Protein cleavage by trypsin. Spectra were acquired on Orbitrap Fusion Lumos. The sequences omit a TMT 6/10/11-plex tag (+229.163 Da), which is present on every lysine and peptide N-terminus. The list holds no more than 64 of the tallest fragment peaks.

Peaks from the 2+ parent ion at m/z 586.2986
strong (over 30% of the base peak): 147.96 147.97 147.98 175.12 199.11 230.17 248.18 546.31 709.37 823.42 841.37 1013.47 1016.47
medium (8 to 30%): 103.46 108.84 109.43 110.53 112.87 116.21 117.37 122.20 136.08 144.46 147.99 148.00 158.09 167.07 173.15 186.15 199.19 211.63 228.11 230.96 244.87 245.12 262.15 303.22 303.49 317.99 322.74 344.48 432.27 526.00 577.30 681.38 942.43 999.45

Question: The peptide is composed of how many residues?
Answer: 8 residues in total.

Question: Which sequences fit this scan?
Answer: TTNYNSSR
How sure: secure, 99%
Not ruled out: none in contention

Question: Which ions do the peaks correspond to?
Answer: 136.08 immonium Y, 158.09 y1-NH3, 175.12 y1, 230.17 whole tag, 245.12 y2-NH3, 262.15 y2, 303.22 a1, 432.27 b2, 546.31 b3, 577.30 p-H2O++, 681.38 a4, 709.37 b4, 823.42 b5, 841.37 y7

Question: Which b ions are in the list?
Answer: b2, b3, b4 and b5.

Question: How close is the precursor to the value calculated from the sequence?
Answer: theoretical_mz=586.2989; error=-0.5 ppm.

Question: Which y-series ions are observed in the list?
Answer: y1, y2 and y7.

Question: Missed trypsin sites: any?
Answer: Zero missed sites.